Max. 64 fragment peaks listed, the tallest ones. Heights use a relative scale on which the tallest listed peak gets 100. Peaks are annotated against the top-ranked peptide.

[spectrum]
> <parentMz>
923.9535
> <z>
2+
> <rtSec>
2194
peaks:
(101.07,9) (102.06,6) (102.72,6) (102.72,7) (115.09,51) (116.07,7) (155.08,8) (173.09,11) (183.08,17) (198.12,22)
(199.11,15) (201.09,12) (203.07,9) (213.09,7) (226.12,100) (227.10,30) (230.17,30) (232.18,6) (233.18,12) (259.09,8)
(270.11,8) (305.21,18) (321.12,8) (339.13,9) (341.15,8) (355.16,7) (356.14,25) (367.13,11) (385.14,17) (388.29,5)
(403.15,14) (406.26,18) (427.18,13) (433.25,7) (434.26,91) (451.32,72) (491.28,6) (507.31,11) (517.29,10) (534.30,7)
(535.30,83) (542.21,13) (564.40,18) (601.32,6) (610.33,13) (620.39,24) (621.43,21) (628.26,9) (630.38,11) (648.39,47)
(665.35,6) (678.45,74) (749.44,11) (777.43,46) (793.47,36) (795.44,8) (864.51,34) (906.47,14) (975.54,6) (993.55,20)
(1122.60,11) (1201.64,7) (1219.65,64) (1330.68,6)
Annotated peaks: 451.32 (y1+), 564.40 (y2+), 621.43 (y3+), 678.45 (y4+), 793.47 (y5+), 864.51 (y6+), 993.55 (y7+), 1122.60 (y8+), 1219.65 (y9+), 610.33 (y9++), 201.09 (b2+), 403.15 (b4+), 628.26 (b6+), 975.54 (y7-H2O+), 1201.64 (y9-H2O+), 601.32 (y9-H2O++), 1330.68 (y10-NH3+), 665.35 (y10-H2O++), 183.08 (b2-H2O+), 270.11 (b3-H2O+), 385.14 (b4-H2O+), 102.06 (a1+), 173.09 (a2+), 341.15 (internal DPQ), 355.16 (internal QPE), 356.14 (internal PEE), 427.18 (internal PEEA), 542.21 (internal PEEAD), 101.07 (imm. Q), 305.21 (cleaved tag)
Match: EASDPQPEEADGGLK(tmtpro) (0.99)
Intensity explained: 44%; Bond coverage: 11 of 14

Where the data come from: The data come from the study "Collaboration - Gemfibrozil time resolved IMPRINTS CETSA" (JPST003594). Organism of origin: Homo sapiens. Conditions of this sample: strain: PC3; fraction: 12. Proteolysis was carried out with trypsin. Precursors were fragmented using HCD; instrument: Q Exactive.